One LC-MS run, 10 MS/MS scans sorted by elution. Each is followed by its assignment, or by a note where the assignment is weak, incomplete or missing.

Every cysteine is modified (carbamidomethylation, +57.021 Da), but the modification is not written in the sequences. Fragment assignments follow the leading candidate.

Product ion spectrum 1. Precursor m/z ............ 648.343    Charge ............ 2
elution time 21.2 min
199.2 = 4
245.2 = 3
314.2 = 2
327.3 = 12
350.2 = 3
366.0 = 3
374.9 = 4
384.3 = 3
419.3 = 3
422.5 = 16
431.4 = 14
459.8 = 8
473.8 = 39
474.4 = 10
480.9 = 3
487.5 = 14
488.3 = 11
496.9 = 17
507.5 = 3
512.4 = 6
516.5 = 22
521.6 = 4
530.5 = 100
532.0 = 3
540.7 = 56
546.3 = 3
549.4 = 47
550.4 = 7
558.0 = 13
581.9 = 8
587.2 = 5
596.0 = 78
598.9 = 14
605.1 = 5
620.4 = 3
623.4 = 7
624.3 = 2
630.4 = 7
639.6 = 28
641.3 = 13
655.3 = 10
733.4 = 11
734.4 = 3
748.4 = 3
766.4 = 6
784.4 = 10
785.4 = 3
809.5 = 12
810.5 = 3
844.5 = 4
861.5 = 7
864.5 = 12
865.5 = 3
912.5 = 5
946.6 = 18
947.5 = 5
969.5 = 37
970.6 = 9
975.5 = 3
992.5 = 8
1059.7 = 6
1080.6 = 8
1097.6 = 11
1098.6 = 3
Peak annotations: 199.2 b2 | 327.3 b3 | 350.2 y3 | 384.3 b4 | 473.8 b9++ | 487.5 y4 | 512.4 b5 | 530.5 b10++ | 549.4 y10++ | 596.0 b11++ | 598.9 y11++ | 623.4 b6-H2O | 639.6 precursor-H2O++ | 641.3 b6 | 655.3 y6 | 766.4 y7-H2O | 784.4 y7 | 785.4 y7 isotope | 809.5 b8 | 810.5 b8 isotope | 912.5 y8 | 946.6 b9 | 947.5 b9 isotope | 969.5 y9 | 970.6 y9 isotope | 1059.7 b10 | 1080.6 y10-NH3 | 1097.6 y10 | 1098.6 y10 isotope
Top hit: VVQGKEPAHLMS [0.99]
Modifications: none
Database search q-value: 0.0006
Observed mass: 1294.671 Da
Order taken from the database: P7-A8

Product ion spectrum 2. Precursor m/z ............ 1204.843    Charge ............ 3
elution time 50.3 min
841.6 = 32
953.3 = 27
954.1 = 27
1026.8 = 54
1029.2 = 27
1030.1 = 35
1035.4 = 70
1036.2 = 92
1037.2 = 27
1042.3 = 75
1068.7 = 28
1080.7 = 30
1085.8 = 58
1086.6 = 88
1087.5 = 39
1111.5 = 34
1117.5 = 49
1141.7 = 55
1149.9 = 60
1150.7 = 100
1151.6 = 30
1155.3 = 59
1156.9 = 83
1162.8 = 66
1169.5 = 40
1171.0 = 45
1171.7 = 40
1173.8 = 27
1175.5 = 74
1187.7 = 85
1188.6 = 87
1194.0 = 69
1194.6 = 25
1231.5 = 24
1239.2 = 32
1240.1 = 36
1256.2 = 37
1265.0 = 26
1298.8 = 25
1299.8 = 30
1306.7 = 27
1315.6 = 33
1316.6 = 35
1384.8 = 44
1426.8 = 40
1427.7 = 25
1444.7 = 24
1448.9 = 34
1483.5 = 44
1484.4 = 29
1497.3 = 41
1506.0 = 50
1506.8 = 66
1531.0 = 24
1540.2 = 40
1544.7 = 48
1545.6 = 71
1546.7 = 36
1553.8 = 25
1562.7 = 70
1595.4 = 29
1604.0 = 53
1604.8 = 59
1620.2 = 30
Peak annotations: 841.6 b13++ | 1029.2 b16++ | 1035.4 y17++ | 1068.7 y9-H2O | 1085.8 b17++ | 1086.6 y9 | 1087.5 y9 isotope | 1149.9 b18++ | 1171.0 y19++ | 1187.7 y10 | 1239.2 y20++ | 1298.8 y11-NH3 | 1315.6 y11 | 1544.7 b12
Top hit: SCQDINECEHRN[+0.9840]HTCNLQQTCYNLQGGFK [0.20]; else SCQDINECEHR[+0.9840]NHTCNLQQTCYNLQGGFK [0.15]; else SCQDINECEHRNHTCNLQQTCYN[+0.9840]LQGGFK [0.15]; else SCQDINECEHRNHTCN[+0.9840]LQQTCYNLQGGFK [0.10]
Same sequence; the site is what is uncertain.
Observed mass: 3611.507 Da

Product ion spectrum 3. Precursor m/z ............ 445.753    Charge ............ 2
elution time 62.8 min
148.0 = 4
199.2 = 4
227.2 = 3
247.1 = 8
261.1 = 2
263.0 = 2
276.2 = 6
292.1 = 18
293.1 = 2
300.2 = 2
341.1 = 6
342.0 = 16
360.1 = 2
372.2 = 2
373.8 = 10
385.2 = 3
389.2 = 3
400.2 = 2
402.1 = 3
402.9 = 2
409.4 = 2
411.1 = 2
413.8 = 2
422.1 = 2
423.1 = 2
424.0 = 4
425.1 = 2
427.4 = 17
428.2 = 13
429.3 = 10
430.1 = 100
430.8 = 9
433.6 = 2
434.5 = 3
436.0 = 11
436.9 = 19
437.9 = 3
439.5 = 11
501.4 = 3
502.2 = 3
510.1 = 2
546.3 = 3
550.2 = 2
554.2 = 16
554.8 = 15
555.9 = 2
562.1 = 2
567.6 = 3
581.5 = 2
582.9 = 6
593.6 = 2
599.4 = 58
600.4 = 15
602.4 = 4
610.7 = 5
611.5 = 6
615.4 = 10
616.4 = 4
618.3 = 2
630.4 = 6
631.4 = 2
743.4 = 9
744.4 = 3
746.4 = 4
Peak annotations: 148.0 y1 | 276.2 y2 | 292.1 b3 | 300.2 y5++ | 373.8 y6++ | 436.9 precursor-H2O++ | 599.4 y5 | 600.4 y5 isotope | 615.4 b6 | 616.4 b6 isotope | 743.4 b7 | 744.4 b7 isotope | 746.4 y6
Top hit: SGFPLLKE [0.99]
Modifications: none
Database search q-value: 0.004
Protein's organism: Homo sapiens
Observed mass: 889.491 Da
Order taken from the database: S1-G2, P4-L6

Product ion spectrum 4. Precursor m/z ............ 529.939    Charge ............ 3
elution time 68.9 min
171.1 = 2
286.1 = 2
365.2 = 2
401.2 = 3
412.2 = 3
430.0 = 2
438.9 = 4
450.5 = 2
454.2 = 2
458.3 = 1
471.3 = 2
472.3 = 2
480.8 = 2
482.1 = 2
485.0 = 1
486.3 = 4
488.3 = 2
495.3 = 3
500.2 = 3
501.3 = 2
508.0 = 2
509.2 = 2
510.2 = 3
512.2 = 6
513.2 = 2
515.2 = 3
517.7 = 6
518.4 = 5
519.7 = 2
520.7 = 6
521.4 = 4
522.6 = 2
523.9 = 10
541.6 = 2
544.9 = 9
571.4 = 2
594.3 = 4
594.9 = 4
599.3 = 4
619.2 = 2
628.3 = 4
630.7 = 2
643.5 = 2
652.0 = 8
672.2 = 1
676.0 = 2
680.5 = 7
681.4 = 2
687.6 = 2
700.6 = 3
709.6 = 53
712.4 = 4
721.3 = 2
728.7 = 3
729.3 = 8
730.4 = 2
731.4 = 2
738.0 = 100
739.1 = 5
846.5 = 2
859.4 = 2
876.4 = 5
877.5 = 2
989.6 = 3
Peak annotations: 401.2 b4 | 412.2 y4 | 438.9 y8++ | 480.8 b9++ | 495.3 y9++ | 500.2 b5 | 510.2 y5-NH3 | 523.9 precursor-H2O+++ | 544.9 y10++ | 594.3 y11++ | 599.3 b6 | 628.3 y6 | 652.0 y12++ | 709.6 y13++ | 729.3 y7 | 730.4 y7 isotope | 738.0 y14++ | 859.4 b8 | 876.4 y8 | 877.5 y8 isotope | 989.6 y9
Top hit: LGDDVVLFTTDGAHK [0.99]
Modifications: none
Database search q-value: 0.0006
Protein's organism: Homo sapiens
Observed mass: 1586.795 Da
Order taken from the database: T10-D11, G12-K15

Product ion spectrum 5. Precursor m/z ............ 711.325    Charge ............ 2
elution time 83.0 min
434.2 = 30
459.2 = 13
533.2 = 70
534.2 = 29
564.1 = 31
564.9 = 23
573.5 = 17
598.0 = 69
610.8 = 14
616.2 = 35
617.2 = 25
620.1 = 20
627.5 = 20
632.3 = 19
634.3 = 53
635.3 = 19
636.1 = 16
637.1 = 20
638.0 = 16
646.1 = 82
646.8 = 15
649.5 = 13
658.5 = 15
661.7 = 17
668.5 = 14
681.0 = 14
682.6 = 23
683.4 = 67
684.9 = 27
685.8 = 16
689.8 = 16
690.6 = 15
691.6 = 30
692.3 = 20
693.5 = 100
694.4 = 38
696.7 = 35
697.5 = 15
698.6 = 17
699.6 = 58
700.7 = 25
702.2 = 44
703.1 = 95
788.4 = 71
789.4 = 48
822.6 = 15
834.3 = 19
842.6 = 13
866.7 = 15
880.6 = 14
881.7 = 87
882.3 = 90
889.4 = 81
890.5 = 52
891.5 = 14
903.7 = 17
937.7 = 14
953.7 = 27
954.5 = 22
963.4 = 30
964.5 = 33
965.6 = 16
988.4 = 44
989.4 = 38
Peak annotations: 434.2 y4 | 533.2 b5 or y5 | 634.3 b6 | 635.3 b6 isotope | 691.6 y7 | 702.2 precursor-H2O++ | 788.4 y8 | 889.4 y9 | 890.5 y9 isotope | 988.4 b10
Top hit: NTGMETPTGVCAAL [0.60]
Observed mass: 1420.635 Da

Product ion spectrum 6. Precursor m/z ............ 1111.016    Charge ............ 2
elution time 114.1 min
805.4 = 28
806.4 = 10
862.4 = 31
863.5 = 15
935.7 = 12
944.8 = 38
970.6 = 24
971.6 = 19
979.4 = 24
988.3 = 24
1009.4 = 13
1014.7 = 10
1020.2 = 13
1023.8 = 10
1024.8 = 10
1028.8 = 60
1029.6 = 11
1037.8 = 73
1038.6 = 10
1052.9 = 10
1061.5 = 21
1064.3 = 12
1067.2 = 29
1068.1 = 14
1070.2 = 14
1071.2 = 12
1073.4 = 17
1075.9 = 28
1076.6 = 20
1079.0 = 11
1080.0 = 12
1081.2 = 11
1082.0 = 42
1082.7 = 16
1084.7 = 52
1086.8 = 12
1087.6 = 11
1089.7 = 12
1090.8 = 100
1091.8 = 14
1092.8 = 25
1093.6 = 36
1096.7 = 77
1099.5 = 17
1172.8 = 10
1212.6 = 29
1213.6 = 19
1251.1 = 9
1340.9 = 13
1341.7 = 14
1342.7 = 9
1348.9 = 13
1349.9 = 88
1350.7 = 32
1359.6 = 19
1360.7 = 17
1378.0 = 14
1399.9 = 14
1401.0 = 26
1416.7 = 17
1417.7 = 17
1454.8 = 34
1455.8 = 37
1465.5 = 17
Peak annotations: 805.4 b6 | 806.4 b6 isotope | 862.4 b7 | 863.5 b7 isotope | 944.8 b16++ | 1009.4 y8 | 1212.6 b11 | 1213.6 b11 isotope | 1341.7 b12 | 1342.7 b12 isotope | 1359.6 y12 | 1360.7 y12 isotope | 1416.7 y13 | 1417.7 y13 isotope | 1454.8 b13 | 1455.8 b13 isotope
Top hit: RLDYQEGPPGVEISCWSVE [0.65]
Observed mass: 2220.017 Da

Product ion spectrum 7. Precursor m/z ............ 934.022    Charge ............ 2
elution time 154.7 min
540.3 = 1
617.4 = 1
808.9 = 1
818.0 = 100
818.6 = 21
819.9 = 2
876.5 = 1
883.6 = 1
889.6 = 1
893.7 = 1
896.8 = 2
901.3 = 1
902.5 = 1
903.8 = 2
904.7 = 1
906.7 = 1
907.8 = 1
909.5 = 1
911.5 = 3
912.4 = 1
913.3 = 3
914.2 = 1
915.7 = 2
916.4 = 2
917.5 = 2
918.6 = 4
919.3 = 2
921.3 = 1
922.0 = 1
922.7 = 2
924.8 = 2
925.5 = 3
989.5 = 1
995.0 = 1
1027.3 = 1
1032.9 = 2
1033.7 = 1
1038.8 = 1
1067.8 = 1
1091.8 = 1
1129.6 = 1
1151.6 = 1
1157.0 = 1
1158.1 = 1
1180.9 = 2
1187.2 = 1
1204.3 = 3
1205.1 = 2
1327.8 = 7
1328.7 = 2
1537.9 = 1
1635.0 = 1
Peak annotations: 818.0 y16++ | 924.8 precursor-H2O++ | 1327.8 y13 | 1328.7 y13 isotope
Top hit: TMPPLPLEATGLALSSLR [0.85]
Modifications: none
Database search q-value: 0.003
Protein's organism: Homo sapiens
Observed mass: 1866.029 Da
Order taken from the database: T1-M2, P3-L5, P6-R18

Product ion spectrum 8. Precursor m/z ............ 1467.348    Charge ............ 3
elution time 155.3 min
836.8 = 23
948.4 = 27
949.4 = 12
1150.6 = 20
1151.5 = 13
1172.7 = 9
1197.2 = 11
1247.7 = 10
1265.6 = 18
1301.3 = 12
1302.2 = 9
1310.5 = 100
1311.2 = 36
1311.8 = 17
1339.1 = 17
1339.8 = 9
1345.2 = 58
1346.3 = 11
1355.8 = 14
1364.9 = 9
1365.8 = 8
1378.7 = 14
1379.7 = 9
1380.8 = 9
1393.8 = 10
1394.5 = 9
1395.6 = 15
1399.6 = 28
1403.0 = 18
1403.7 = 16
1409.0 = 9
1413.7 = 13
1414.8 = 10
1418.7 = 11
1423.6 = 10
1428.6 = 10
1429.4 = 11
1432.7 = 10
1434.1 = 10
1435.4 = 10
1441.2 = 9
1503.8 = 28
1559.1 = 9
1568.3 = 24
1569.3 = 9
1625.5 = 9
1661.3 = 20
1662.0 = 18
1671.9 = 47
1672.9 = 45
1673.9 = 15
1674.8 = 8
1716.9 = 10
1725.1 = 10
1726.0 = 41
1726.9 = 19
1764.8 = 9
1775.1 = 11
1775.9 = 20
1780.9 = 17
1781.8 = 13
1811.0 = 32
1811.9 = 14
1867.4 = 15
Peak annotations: 948.4 y8 | 949.4 y8 isotope | 1150.6 y10 | 1151.5 y10 isotope | 1197.2 y21++ | 1265.6 y11 or b11 | 1310.5 y23++ | 1345.2 y36+++ | 1378.7 y12 | 1379.7 y12 isotope | 1403.0 y25++ | 1413.7 b25++ | 1503.8 y27++ | 1568.3 y28++ or b28++ | 1661.3 y29++ | 1671.9 y15 | 1672.9 y15 isotope | 1726.0 y30++ | 1764.8 b16-NH3 | 1811.0 y32++ | 1867.4 y33++
Top hit: GFYPSDIAVEWESN[+0.9840]GQPENNYKTTPPVLDSDGSFFLYSK [0.70]; else GFYPSDIAVEWESNGQPENN[+0.9840]YKTTPPVLDSDGSFFLYSK [0.05]; else GFYPSDIAVEWESNGQPEN[+0.9840]NYKTTPPVLDSDGSFFLYSK [0.05]; else GFYPSDIAVEWESNGQ[+0.9840]PENNYKTTPPVLDSDGSFFLYSK [0.05]
Same sequence; the site is what is uncertain.
Observed mass: 4399.022 Da

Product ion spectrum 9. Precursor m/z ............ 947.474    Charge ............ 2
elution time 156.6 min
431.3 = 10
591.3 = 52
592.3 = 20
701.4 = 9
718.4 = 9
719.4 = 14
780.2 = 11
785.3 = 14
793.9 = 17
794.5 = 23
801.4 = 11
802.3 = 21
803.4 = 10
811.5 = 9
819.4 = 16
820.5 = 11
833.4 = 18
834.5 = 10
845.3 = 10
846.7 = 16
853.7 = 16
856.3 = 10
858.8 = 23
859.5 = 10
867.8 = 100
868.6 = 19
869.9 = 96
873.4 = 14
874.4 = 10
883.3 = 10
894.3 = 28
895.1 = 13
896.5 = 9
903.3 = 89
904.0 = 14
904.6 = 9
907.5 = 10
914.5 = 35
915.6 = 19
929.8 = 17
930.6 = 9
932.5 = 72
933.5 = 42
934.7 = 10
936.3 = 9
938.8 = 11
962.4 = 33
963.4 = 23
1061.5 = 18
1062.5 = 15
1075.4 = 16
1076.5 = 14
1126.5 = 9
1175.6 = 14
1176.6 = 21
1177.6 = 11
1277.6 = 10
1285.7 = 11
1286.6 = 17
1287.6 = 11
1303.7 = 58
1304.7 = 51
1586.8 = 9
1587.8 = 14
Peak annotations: 591.3 y5 | 592.3 y5 isotope | 718.4 b7 | 719.4 y6 | 801.4 b8-H2O | 819.4 b8 | 833.4 y7 | 834.5 y7 isotope | 914.5 b9-H2O | 915.6 b9-H2O isotope | 932.5 b9 | 933.5 b9 isotope | 938.8 precursor-H2O++ | 962.4 y8 | 963.4 y8 isotope | 1061.5 b10 | 1062.5 b10 isotope | 1075.4 y9 | 1076.5 y9 isotope | 1175.6 b11 | 1176.6 y10 | 1177.6 y10 isotope | 1277.6 y11 | 1285.7 b12-H2O | 1286.6 b12-NH3 | 1287.6 b12-NH3 isotope | 1303.7 b12 | 1304.7 b12 isotope | 1586.8 b14
Top hit: IIGGEFTTIENQPWFAA [0.99]
Modifications: none
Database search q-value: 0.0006
Protein's organism: Homo sapiens
Observed mass: 1892.933 Da
Order taken from the database: I1-F6, P13-W14, F15-A17

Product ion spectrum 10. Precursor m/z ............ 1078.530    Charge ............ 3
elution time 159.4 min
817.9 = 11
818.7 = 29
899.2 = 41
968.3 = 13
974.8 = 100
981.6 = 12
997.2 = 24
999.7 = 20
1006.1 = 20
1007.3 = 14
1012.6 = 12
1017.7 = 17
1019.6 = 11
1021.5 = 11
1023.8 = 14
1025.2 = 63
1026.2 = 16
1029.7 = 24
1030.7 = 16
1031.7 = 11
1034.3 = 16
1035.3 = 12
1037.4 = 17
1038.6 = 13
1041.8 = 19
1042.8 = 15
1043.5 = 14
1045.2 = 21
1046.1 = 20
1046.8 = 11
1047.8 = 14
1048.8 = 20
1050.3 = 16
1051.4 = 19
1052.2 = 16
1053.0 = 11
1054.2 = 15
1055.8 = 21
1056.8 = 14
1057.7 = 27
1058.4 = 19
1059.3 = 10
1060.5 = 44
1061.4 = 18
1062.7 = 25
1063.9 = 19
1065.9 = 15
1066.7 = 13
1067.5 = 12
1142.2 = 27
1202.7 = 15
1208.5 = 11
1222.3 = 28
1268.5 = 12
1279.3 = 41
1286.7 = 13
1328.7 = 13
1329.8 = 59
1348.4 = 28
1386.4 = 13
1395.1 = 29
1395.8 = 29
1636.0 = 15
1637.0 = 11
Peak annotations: 974.8 y17++ | 1025.2 y18++ | 1060.5 y19++ | 1142.2 y20++ | 1222.3 y21++ or b22++ | 1268.5 b11-H2O | 1279.3 y22++ | 1286.7 b11 | 1329.8 y23++ | 1395.1 y24++
Top hit: FALLMTNCYATPSSN[-17.0265]ATDPLKYFIIQDR [0.25]; else FALLMTNCYATPSSNATDPLKYFIIQ[-17.0265]DR [0.10]
Same sequence; the site is what is uncertain.
Observed mass: 3232.568 Da

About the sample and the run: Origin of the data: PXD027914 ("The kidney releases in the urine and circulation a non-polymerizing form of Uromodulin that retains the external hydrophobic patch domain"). The sample under study is from Homo sapiens. The study asks whether a non-polymerizing form of uromodulin that keeps the external hydrophobic patch (THP+EHP) exists in urine and serum. Uromodulin was immunoprecipitated from human urine (after removing polymerizing THP) or from serum and digested with trypsin or chymotrypsin to map its C terminus by LC-MS/MS with different fragmentation modes. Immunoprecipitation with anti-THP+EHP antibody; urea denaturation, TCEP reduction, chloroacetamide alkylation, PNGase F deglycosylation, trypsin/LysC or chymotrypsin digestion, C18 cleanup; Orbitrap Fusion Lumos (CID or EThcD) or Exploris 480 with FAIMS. Sample conditions: method: Orbitrap Fusion Lumos, trypsin digest, CID. Protein cleavage by trypsin. Peptide fragmentation: CID. Fragments were measured at unit resolution, so match them within 0.5 m/z.